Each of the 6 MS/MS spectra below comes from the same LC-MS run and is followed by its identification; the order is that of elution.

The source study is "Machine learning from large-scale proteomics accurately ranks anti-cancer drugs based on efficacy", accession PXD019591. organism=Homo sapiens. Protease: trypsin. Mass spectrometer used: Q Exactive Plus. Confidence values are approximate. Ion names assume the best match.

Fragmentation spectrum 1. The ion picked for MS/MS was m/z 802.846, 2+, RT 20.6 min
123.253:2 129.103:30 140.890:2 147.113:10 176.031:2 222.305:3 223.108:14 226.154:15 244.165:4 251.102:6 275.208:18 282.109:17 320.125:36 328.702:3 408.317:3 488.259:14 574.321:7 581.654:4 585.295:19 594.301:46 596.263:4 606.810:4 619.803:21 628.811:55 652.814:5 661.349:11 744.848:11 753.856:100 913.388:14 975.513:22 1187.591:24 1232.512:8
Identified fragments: 147.113 is y1 +K, 275.208 is y2 +K, 574.321 is y5 +PSD, 661.349 is y6 +S, 975.513 is y9 +GKE, 488.259 is y9++, 1187.591 is y11 +PD, 594.301 is y11++, 251.102 is b2 +SY, 129.103 is y1-H2O, 585.295 is y11-H2O++, 628.811 is y12-H3PO4++, 320.125 is b3-H3PO4, 1232.512 is b12-H3PO4, 223.108 is a2, 753.856 is p-H3PO4++
Ranking: {"SYS(+79.97)PDGKESPSDKK": "secure, 99%"}
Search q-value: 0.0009; Protein match: Matrin-3 (MATR3, P43243); Organism: Homo sapiens; Order not shown by the fragments: S1-Y2, P4-D5, G6-E8, P10-D12

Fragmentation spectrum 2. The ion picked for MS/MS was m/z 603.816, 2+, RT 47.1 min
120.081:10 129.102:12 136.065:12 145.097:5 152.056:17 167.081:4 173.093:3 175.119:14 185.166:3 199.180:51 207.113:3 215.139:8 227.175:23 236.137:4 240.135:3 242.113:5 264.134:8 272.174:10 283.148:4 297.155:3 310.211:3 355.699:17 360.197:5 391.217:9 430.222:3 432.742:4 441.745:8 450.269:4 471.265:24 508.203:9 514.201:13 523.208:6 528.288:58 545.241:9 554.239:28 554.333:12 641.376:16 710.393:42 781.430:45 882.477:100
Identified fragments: 175.119 is y1 +R, 471.265 is y4 +PQA, 528.288 is y5 +G, 641.376 is y6 +L, 227.175 is b2 +LL, 710.393 is y7-H3PO4, 355.699 is y7-H3PO4++, 781.430 is y8-H3PO4, 391.217 is y8-H3PO4++, 882.477 is y9-H3PO4, 441.745 is y9-H3PO4++, 310.211 is b3-H2O, 199.180 is a2, 145.097 is int TA-CO, 173.093 is int TA, 215.139 is int LT, 297.155 is int PQA
Ranking: {"LLTAS(+79.97)LGPQAR": "secure, 99%"}
Protein match: Iron-sulfur cluster assembly 2 homolog, mitochondrial (ISCA2, Q86U28); Organism: Homo sapiens; Order not shown by the fragments: T3-S5, P8-A10

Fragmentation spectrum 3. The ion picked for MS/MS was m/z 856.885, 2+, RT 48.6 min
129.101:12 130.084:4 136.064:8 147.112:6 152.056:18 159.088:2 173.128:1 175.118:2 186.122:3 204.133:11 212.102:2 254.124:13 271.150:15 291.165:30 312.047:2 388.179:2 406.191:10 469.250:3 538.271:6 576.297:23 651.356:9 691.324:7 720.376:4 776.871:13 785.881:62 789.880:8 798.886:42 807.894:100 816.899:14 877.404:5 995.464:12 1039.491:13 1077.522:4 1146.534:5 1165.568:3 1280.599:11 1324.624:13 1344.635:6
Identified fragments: 147.112 is y1 +K, 204.133 is y2 +G, 291.165 is y3 +S, 406.191 is y4 +D, 576.297 is y6 +GL, 691.324 is y7 +D, 877.404 is y8 +W, 1077.522 is y10 +IS, 271.150 is b2 +NR, 469.250 is b4 +PT, 129.101 is y1-H2O, 130.084 is y1-NH3, 186.122 is y2-H2O, 388.179 is y4-H2O, 1146.534 is y11-H3PO4, 1344.635 is y13-H3PO4, 254.124 is b2-NH3, 538.271 is b5-H3PO4, 651.356 is b6-H3PO4, 1039.491 is b9-H3PO4, 1324.624 is b12-H3PO4, 807.894 is p-H3PO4++
Ranking: {"NRPTS(+79.97)ISWDGLDSGK": "secure, 98%"}
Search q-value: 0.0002; Protein match: Phosphatidylethanolamine-binding protein 1 (PEBP1, P30086); Organism: Homo sapiens; Order not shown by the fragments: N1-R2, P3-T4, I6-S7, G10-L11

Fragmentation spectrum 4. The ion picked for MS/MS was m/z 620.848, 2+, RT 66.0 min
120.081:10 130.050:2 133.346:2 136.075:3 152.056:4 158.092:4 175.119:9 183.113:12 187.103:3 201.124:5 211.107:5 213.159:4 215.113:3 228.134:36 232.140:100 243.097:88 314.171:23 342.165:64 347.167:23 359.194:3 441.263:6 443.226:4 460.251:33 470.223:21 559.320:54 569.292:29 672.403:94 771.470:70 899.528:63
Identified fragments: 175.119 is y1 +R, 232.140 is y2 +G, 347.167 is y3 +D, 460.251 is y4 +L, 559.320 is y5 +V, 672.403 is y6 +L, 771.470 is y7 +V, 899.528 is y8 +Q, 243.097 is b2 +(+42.01)-AE, 342.165 is b3 +V, 470.223 is b4 +Q, 569.292 is b5 +V, 158.092 is y1-NH3, 215.113 is y2-NH3, 443.226 is y4-NH3, 441.263 is y8-H2O++, 314.171 is a3, 213.159 is int VL, 228.134 is int VQ
Ranking: {"(+42.01)-AEVQVLVLDGR": "secure, 99%"}
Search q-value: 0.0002; Protein match: Large ribosomal subunit protein uL13 (RPL13A, P40429); Organism: Homo sapiens; Order not shown by the fragments: A1-E2

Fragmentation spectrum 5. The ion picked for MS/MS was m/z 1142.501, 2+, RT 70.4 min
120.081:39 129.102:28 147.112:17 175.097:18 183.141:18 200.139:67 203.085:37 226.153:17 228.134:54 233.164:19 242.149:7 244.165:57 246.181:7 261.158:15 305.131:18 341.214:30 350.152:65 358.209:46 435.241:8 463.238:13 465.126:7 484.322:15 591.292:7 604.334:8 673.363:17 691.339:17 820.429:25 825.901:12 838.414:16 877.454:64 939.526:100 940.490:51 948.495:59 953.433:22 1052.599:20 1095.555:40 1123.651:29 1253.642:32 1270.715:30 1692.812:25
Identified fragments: 147.112 is y1 +K, 244.165 is y2 +P, 358.209 is y3 +N, 604.334 is y5 +FV, 228.134 is b2 +NL, 341.214 is b3 +I, 129.102 is y1-H2O, 226.153 is y2-H2O, 673.363 is y6-H3PO4, 820.429 is y7-H3PO4, 877.454 is y8-H3PO4, 948.495 is y9-H3PO4, 1095.555 is y10-H3PO4, 1253.642 is y12-H3PO4, 691.339 is y13-H3PO4++, 200.139 is a2, 465.126 is int DSM(+15.99)D, 120.081 is imm F
Ranking: {"NLIDSM(+15.99)DQSAFAGFS(+79.97)FVNPK": "secure, 99%"}
Protein match: Protein kinase C delta type (PRKCD, Q05655); Organism: Homo sapiens; Order not shown by the fragments: N1-L2, D4-S15, F16-V17

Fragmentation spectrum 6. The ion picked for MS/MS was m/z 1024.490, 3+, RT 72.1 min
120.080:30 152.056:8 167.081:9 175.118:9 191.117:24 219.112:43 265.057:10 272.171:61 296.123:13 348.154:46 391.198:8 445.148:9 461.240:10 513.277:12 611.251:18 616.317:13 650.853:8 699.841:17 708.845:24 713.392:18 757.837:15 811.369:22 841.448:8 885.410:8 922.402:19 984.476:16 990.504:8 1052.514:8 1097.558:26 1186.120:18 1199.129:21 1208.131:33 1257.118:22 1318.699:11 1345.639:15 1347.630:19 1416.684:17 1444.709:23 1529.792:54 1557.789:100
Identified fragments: 175.118 is y1 +R, 272.171 is y2 +P, 611.251 is y5 +ATS(+79.97), 811.369 is y7 +SL, 1052.514 is y9 +LQ, 757.837 is y13++, 219.112 is b2 +FA, 348.154 is b3 +E, 461.240 is b4 +L, 990.504 is b8, 1345.639 is b11 +PEE, 1444.709 is b12 +V, 1557.789 is b13 +L, 513.277 is y5-H3PO4, 713.392 is y7-H3PO4, 841.448 is y8-H3PO4, 922.402 is y8-NH3, 1416.684 is y13-H3PO4, 708.845 is y13-H3PO4++, 1257.118 is y22-H3PO4++, 191.117 is a2, 1529.792 is a13, 265.057 is int PS(+79.97), 120.080 is imm F
Ranking: {"FAELPEFRPEEVLPS(+79.97)PTLQSLATS(+79.97)PR": "probable, 90%", "FAELPEFRPEEVLPSPT(+79.97)LQSLATS(+79.97)PR": "outside chance, 5%"}
These differ only in where the modification sits.
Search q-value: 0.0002; Protein match: Protein capicua homolog (CIC, Q96RK0); Organism: Homo sapiens; Order not shown by the fragments: F1-A2, P5-R8, P9-E11, P14-T17, L18-Q19, S20-L21, A22-S24